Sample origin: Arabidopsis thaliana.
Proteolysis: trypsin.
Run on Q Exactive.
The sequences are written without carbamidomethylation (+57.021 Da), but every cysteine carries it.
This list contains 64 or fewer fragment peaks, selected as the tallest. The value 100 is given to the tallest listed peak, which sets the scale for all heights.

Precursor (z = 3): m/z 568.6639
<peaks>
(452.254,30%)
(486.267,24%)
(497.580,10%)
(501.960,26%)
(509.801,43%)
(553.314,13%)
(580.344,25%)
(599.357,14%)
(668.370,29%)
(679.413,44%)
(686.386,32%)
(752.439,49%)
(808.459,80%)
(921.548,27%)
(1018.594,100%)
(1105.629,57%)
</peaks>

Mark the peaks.
452.254 -> y4 | 501.960 -> y14^3 | 509.801 -> y9^2 | 553.314 -> y10^2 | 580.344 -> y5 | 599.357 -> b6 | 668.370 -> b7-H2O | 679.413 -> y6 | 686.386 -> b7 | 752.439 -> y14^2 | 808.459 -> y7 | 921.548 -> y8 | 1018.594 -> y9 | 1105.629 -> y10

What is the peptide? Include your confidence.
SIGKNVSPIEVKFTGK
Confidence in the match: 99%
Lower-ranked matches: none